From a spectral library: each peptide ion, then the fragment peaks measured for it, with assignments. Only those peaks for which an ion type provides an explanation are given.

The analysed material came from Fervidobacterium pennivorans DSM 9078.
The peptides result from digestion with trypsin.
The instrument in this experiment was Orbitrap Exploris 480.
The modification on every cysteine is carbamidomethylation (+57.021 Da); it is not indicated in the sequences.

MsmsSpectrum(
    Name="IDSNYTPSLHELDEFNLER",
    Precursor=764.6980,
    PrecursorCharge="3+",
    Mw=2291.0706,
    mzs=[120.081, 136.075, 167.081, 175.119, 185.092, 201.123, 202.082, 229.118, 237.123, 250.118, 265.118, 267.108, 278.114, 280.165, 298.177, 316.149, 317.111, 365.145, 412.182, 413.170, 435.235, 480.171, 531.290, 651.309, 707.851, 751.364, 790.880, 791.388, 799.893, 807.396, 841.415, 922.425, 922.941, 931.954, 988.966, 989.471, 1023.973, 1024.469, 1032.491, 1035.509, 1080.998, 1081.492, 1090.005, 1164.550, 1301.610, 1414.684, 1501.715, 1598.778, 1699.826],
    intensities=[12, 32, 6, 22, 7, 53, 27, 67, 6, 7, 6, 7, 7, 7, 6, 9, 12, 13, 7, 6, 11, 11, 7, 31, 7, 9, 10, 11, 100, 39, 8, 33, 6, 9, 6, 8, 6, 10, 21, 51, 8, 13, 13, 62, 61, 10, 15, 57, 6],
    label=["imm F", "imm Y", "internal PS-H2O", "y1", "internal PS", "a2", "internal SN", "b2", "internal YT-CO", "internal NY-CO", "internal YT", "internal HE", "internal NY", "internal PSL-H2O", "internal PSL", "b3", "internal DSN", "internal SNY", "b4-H2O", "b4-NH3", "internal PSLH", "internal DSNY", "y4", "y10²⁺", "y11²⁺", "y12²⁺", "y13-H2O²⁺", "y13-H2O²⁺ 13C", "y13²⁺", "y6", "y14-H2O²⁺", "y7", "y15-H2O²⁺", "y15²⁺", "y16²⁺", "y16²⁺ 13C", "y17-NH3²⁺", "y17-NH3²⁺ 13C", "y17²⁺", "y8", "y18-H2O²⁺", "y18-NH3²⁺", "y18²⁺", "y9", "y10", "y11", "y12", "y13", "y14"]
)
Match confidence: very strong, 99%

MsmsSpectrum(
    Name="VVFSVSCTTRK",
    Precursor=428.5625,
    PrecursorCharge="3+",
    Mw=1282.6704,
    mzs=[120.080, 129.102, 130.086, 133.043, 147.112, 159.112, 171.148, 187.107, 199.143, 207.112, 217.097, 219.148, 235.107, 247.143, 248.069, 303.212, 316.164, 333.173, 334.175, 376.688, 404.263, 426.222, 460.736, 469.738, 505.307, 534.266, 543.271, 665.336, 734.362, 735.346, 752.369, 833.432, 851.437, 920.461, 921.446, 938.468, 1085.544],
    intensities=[100, 28, 8, 2, 13, 26, 94, 10, 23, 28, 8, 12, 23, 5, 3, 2, 10, 3, 4, 17, 4, 10, 2, 18, 12, 3, 15, 20, 4, 6, 75, 2, 28, 3, 3, 34, 2],
    label=["imm F", "y1-H2O", "y1-NH3", "imm C(cam)", "y1", "internal SV-CO", "a2", "internal SV", "b2", "internal FS-CO", "internal FS-H2O", "internal VF-CO", "internal FS", "internal VF", "internal SC", "y2", "internal VFS-H2O", "y5²⁺", "internal VFS", "y6²⁺", "y3", "y7²⁺", "y8-H2O²⁺", "y8²⁺", "y4", "y9-H2O²⁺", "y9²⁺", "y5", "y6-H2O", "y6-NH3", "y6", "y7-H2O", "y7", "y8-H2O", "y8-NH3", "y8", "y9"]
)
Match confidence: very strong, 99%